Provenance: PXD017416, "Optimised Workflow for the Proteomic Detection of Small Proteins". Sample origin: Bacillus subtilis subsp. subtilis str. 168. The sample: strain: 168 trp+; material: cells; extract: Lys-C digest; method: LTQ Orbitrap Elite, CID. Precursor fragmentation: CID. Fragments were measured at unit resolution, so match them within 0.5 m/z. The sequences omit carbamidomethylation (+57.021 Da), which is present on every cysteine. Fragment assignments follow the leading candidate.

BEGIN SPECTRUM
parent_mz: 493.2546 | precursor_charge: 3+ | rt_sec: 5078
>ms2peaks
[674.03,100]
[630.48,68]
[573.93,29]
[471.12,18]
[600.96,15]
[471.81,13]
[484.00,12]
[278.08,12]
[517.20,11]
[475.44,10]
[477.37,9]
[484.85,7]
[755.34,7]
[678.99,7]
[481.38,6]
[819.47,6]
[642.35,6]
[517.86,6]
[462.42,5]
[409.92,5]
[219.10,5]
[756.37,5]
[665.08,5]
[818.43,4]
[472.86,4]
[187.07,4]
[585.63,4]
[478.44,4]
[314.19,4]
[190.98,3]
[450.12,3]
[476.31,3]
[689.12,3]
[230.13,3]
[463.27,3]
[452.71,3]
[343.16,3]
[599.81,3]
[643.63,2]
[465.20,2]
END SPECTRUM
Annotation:
m/z 278.08: y2+ +MK
m/z 452.71: y7++
m/z 517.20: y8++ +E
m/z 573.93: y9++ +L
m/z 630.48: y10++ +L
m/z 674.03: y11++ +S
m/z 219.10: b2+ +MS
m/z 600.96: b10++
m/z 314.19: b3-H2O+
m/z 190.98: a2+
ID: MSLLERLNQDMK
Estimated probability: 0.90
Modifications: none; Molecular formula: C61H108N18O20S2; Precursor error: -0.6 ppm; Explained intensity: 59%; Cleavages seen: 6 of 11; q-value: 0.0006